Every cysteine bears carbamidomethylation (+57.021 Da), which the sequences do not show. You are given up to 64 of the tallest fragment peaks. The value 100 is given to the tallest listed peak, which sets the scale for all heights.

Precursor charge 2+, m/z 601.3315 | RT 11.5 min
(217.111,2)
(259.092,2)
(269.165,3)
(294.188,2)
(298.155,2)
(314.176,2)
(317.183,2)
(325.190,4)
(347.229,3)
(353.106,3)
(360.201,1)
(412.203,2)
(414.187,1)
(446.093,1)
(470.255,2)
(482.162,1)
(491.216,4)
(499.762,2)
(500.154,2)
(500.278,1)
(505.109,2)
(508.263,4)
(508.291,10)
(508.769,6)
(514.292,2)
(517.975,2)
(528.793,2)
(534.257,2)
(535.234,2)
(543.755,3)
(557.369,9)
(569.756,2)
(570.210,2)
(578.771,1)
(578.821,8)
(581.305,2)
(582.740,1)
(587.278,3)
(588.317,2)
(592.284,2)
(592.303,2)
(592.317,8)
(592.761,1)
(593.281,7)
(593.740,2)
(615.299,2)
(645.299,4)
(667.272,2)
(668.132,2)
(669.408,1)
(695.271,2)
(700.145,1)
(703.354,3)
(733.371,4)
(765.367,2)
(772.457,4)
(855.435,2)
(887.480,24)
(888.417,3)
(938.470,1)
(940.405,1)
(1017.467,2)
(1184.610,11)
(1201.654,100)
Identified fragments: y3 +TVK = 347.229, y5 +PL = 557.369, y7 +SQ = 772.457, y8 +D = 887.480, y9++ +K = 508.291, b5 = 645.299, b7 +PL = 855.435, b2-NH3 = 298.155, b8-H2O = 938.470, prec = 1201.654
Best candidate: WKDSQPLTVK [0.99]
PTMs: none; Molecular formula: C55H88N14O16; Monoisotopic mass: 1200.6503 Da; Cleavages seen: 5 of 9; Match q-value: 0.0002; Organism: Akkermansia muciniphila

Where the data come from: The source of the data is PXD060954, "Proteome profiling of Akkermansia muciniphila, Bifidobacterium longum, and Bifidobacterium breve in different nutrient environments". The material is from Akkermansia muciniphila ATCC BAA-835. The digest was prepared with trypsin. Measured on timsTOF Pro.